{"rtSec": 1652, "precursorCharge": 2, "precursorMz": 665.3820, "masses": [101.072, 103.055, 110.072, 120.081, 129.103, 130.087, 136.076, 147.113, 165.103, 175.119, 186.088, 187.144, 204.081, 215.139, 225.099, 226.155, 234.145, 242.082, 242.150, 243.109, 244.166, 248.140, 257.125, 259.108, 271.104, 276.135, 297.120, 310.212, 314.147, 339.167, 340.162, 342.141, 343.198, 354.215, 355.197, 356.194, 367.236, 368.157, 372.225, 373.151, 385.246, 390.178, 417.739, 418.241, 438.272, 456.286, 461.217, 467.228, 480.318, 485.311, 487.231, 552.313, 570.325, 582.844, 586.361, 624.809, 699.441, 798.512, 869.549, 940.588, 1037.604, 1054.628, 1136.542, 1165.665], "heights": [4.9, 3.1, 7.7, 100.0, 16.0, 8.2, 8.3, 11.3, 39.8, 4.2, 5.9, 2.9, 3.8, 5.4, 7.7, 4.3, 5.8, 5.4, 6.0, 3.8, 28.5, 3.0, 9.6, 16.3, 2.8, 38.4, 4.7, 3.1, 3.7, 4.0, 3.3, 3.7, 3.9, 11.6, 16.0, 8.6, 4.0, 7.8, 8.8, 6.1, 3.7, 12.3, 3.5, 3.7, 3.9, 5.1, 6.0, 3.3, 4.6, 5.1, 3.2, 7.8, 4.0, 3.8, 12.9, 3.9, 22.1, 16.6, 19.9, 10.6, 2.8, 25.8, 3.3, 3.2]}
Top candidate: FQNAAVLTIQPK
Est. probability: 99%
Mods: none
Formula: C61H100N16O17
Precursor mass error: +3.2 ppm
Explained intensity: 75%
Bonds covered: 10 of 11
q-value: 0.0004
Precursor neutral mass: 1328.749 Da
Annotation: 120.081 [immonium F]; 276.135 [b2]; 244.166 [y2]; 1054.628 [y10]; 699.441 [y6]; 869.549 [y8]; 798.512 [y7]; 259.108 [b2-17]; 129.103 [y1-18]; 355.197 [y3-17]; 586.361 [y5]; 390.178 [b3]; 354.215 [y3-18]; 147.113 [y1]; 940.588 [y9]; 257.125 [internal NAA]; 372.225 [y3]; 356.194 [internal NAAV]; 130.087 [y1-17]; 373.151 [b3-17]; 461.217 [b4]; 242.150 [internal IQ]; 186.088 [internal NA]; 215.139 [internal LT]; 485.311 [y4]; 456.286 [internal LTIQ]; 101.072 [immonium Q]; 226.155 [y2-18]; 343.198 [internal TIQ]; 582.844 [y11-18(2+)]; 243.109 [internal QN]; 385.246 [internal AVLT]; 314.147 [internal QNA]; 1165.665 [y11-17]; 248.140 [a2]; 187.144 [internal LT-28]; 1037.604 [y10-17]

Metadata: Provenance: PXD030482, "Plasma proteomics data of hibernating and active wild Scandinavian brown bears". Organism of origin: Ursus arctos arctos. Experimental condition: material: blood plasma (EDTA); extract: 50K MWCO filter permeate. Digestion protease: trypsin. For these measurements the instrument was Q Exactive HF and fragmentation was done by HCD.